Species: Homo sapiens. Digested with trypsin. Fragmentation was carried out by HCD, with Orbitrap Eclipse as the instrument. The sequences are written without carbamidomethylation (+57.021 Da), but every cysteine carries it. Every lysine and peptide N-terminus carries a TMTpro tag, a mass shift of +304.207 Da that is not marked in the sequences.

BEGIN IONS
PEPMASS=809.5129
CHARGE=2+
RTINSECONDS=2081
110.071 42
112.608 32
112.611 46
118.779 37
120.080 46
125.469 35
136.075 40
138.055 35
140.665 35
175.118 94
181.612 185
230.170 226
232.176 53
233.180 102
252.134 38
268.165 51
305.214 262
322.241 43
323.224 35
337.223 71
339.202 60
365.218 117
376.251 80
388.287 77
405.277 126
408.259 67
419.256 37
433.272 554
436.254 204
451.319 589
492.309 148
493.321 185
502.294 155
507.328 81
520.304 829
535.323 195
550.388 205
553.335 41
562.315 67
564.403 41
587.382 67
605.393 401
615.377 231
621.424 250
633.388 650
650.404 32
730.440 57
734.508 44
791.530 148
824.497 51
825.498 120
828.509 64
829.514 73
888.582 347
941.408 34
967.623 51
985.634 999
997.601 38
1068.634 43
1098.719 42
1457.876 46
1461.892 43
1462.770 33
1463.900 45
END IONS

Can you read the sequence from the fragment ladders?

The precursor has m/z 809.5129 and charge 2+, which gives a neutral mass of 1617.011 Da.

In the y series, reading runs from the C-terminus and begins at water plus a proton (19.018):
y1 451.319: +432.301 = K(+304.21)
y2 550.388: +99.069 = V
y3 621.424: +71.036 = A
y4 734.508: +113.084 = L/I
y5 791.530: +57.022 = G
y6 888.582: +97.052 = P
y7 985.634: +97.052 = P
y8 1098.719: +113.085 = L/I
MH+ exceeds the last y ion by 519.30, corresponding to a gap (could be N + T, or Q + S, after taking off the terminal +304.21, in either order)

For the b series, read from the N-terminus and start from a proton (1.007):
b1 433.272: +432.265 = Q with the terminal +304.21
b2 520.304: +87.032 = S
b3 633.388: +113.084 = L/I
b4 730.440: +97.052 = P
b? 997.601: +267.161 = an open gap
b? 1068.634: +71.033 = A
From the last b ion to the whole peptide (MH+, less water): 531.37 = a gap (could be K(+304.21) + V, in either order)

Record: peptide QSLPPGLAVK, matched; mass 1617.011 Da, calculated. The masses do not tell L from I, so that choice is not read from the ladders.

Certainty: 0.99
What each peak is: 451.319 y1+, 550.388 y2+, 621.424 y3+, 734.508 y4+, 791.530 y5+, 888.582 y6+, 985.634 y7+, 493.321 y7++, 1098.719 y8+, 433.272 b1+, 520.304 b2+, 633.388 b3+, 730.440 b4+, 997.601 b7+, 1068.634 b8+, 502.294 b2-H2O+, 615.377 b3-H2O+, 405.277 a1+, 492.309 a2+, 605.393 a3+, 252.134 int. PPG, 268.165 int. PGL, 339.202 int. PGLA, 365.218 int. LPPG, 436.254 int. PPGLA, 535.323 int. PPGLAV, 305.214 cleaved tag